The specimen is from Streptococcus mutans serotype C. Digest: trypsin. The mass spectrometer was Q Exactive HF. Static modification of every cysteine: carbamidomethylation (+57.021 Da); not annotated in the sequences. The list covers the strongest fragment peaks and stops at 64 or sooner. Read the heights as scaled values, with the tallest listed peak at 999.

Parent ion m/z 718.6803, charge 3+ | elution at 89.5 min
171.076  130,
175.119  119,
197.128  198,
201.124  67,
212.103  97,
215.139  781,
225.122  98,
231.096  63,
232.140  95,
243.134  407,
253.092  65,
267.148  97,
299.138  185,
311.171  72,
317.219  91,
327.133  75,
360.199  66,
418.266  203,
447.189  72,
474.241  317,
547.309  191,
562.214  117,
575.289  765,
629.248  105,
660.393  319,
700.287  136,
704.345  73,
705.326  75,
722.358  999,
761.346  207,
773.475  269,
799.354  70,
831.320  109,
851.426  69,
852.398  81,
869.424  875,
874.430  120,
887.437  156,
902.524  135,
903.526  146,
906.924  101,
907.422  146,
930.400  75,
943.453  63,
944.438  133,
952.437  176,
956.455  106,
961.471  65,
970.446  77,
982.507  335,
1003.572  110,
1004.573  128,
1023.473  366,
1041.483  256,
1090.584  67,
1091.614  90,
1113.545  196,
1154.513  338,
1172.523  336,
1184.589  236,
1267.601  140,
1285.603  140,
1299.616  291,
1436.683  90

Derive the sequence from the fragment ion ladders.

Since the precursor at m/z 718.6803 has charge 3+, its neutral mass is 2153.019 Da.

The y-ion series, read from the C-terminus, with a start of 19.018 (water plus a proton):
y1 175.119: +156.101 = R
y2 232.140: +57.021 = G
y3 360.199: +128.059 = Q
y4 474.241: +114.042 = N
y5 575.289: +101.048 = T
y6 722.358: +147.069 = F
y7 869.424: +147.066 = F
y8 982.507: +113.083 = L/I
y9 1113.545: +131.038 = M
y10 1184.589: +71.044 = A
y11 1299.616: +115.027 = D
y12 1436.683: +137.067 = H
Remainder from the last y ion to MH+: 717.34 = an open gap

b ladder (N-terminus first), start = proton (1.007):
b2 243.134: +242.127 = a gap that may be E + L/I, or K + N (this step gives no order)
b? 970.446: +727.312 = an open gap
b? 1041.483: +71.037 = A
b? 1172.523: +131.040 = M
b? 1285.603: +113.080 = L/I

Given the precursor mass, the b ion at 243.134 and the y ion at 1436.683 break bonds that are 475.22 apart: an open gap

Combined: [242.127 Da][475.22 Da]HDAMLFFTNQGR. These steps give only the mass of each gap. Read L as L or I.

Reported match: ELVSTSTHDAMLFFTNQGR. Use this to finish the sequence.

242.127 = EL (calculated 242.127)
475.22 = VSTST (calculated 475.228)
The whole peptide comes to 2153.021 Da, against 2153.019 measured.

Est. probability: 99%
Fragment ions: 722.36: y6, 869.42: y7, 215.14: a2, 575.29: y5, 243.13: b2, 1023.47: b10-H2O, 1154.51: b11-H2O, 1172.52: b11, 982.51: y8, 474.24: y4, 1299.62: y11, 1041.48: b10, 1184.59: y10, 1113.55: y9, 952.44: b9-H2O, 907.42: y16++ M+1, 1285.60: b12, 1267.60: b12-H2O, 175.12: y1, 956.46: y17++, 906.92: y16++, 225.12: b2-H2O, 232.14: y2, 1436.68: y12, 852.40: y7-NH3, 970.45: b9, 705.33: y6-NH3, 704.35: y6-H2O, 360.20: y3, 253.09: HD internal